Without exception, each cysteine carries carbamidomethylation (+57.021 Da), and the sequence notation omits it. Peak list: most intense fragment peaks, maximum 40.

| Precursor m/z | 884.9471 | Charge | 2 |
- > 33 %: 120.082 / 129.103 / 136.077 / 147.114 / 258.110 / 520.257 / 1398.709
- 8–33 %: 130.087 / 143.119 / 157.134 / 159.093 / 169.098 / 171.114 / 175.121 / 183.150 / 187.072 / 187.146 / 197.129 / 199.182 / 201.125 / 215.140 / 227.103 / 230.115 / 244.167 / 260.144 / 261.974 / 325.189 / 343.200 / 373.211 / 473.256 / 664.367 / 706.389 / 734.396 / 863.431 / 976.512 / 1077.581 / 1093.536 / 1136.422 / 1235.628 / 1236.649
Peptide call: ADAIYSATLETIANMGK
Conf.: 0.99
Lower-ranked matches: -
Modifications: none
Molecular formula: C76H125N19O27S
Theoretical neutral mass: 1767.8713 Da
Mass error: +4.7 ppm
Intensity explained: 46%
Backbone bonds with an ion: 10 of 16
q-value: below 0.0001
Source protein: 26S proteasome non-ATPase regulatory subunit 11 homolog (RPN6, Q9LP45)
Protein positions: 389-405
Matched peaks:
* 147.114 = y1
* 520.257 = y5
* 734.396 = y7
* 863.431 = y8
* 976.512 = y9
* 1077.581 = y10
* 1235.628 = y12
* 1398.709 = y13
* 187.072 = b2
* 258.110 = b3
* 129.103 = y1-H2O
* 130.087 = y1-NH3
* 230.115 = a3
* 373.211 = internal SATL
* 136.077 = Y immonium

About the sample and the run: Taxonomy: Arabidopsis thaliana. Sample conditions: strain: Col-0; genotype: wild type; material: seedlings (cotyledons); treatment: lincomycin; time: 6 days after sowing; extract: soluble protein fraction. Proteins were digested with trypsin. Recorded on Q Exactive.